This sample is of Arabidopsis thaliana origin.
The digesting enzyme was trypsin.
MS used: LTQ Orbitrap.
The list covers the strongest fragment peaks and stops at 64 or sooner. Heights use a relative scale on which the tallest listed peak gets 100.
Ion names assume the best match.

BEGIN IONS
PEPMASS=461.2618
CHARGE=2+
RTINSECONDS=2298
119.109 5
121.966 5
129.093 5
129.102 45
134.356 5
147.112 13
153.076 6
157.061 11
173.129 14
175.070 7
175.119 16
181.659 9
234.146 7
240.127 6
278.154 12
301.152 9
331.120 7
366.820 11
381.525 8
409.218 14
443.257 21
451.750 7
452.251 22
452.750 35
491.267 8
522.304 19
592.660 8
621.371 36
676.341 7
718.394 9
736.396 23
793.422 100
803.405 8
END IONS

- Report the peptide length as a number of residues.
  The peptide has 8 residues.

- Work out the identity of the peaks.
  175.119 [y1] | 301.152 [b3] | 409.218 [y3] | 452.251 [p-H2O++] | 452.750 [p-NH3++] | 522.304 [y4] | 621.371 [y5] | 718.394 [y6-H2O] | 736.396 [y6] | 793.422 [y7]

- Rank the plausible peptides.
  KGDVIAYR
Confidence: high, 99%

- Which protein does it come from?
  Coilin (COIL, Q8RWK8), residues 422 to 429.